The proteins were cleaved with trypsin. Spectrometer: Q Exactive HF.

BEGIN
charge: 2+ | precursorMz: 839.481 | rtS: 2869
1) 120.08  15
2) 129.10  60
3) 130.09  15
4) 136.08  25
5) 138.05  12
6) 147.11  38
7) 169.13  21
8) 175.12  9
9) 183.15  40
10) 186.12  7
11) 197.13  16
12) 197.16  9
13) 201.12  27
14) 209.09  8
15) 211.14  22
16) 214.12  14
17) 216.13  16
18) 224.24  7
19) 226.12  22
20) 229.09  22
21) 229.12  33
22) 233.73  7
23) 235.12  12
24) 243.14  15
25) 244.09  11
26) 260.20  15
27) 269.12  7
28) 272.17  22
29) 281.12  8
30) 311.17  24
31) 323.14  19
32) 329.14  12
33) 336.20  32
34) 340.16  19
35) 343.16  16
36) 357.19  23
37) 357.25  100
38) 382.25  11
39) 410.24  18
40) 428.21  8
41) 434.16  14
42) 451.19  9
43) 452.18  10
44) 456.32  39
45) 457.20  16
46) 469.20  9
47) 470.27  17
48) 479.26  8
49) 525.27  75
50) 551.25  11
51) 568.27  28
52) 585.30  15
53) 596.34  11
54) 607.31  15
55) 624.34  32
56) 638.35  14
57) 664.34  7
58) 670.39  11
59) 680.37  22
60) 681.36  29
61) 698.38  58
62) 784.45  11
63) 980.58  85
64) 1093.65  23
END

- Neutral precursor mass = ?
  Evaluating 2 × (m/z − 1.00728) gives 1676.947 Da.

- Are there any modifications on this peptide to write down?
  Negative.

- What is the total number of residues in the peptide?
  15 amino acid residues.

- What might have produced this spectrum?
    VENNKIPVNVDVPIK, probability 99%

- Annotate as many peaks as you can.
  147.11 → y1
260.20 → y2
357.25 → y3
456.32 → y4
784.45 → y7
980.58 → y9
229.12 → b2
343.16 → b3
457.20 → b4
585.30 → b5
698.38 → b6
129.10 → y1-H2O
130.09 → y1-NH3
568.27 → b5-NH3
680.37 → b6-H2O
681.36 → b6-NH3
201.12 → a2
670.39 → a6
169.13 → internal PV-CO
183.15 → internal IP-CO
186.12 → internal VN-CO
197.13 → internal PV
211.14 → internal IP
214.12 → internal VN
229.09 → internal NN
243.14 → internal NK
244.09 → internal EN
311.17 → internal PVN
329.14 → internal NVD
357.19 → internal NNK
410.24 → internal PVNV
428.21 → internal VNVD
470.27 → internal NNKI
525.27 → internal PVNVD
624.34 → internal PVNVDV

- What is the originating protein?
  Uncharacterized protein (AFUA_4G09310, Q4WPH8, Aspergillus fumigatus), residues 168 to 182.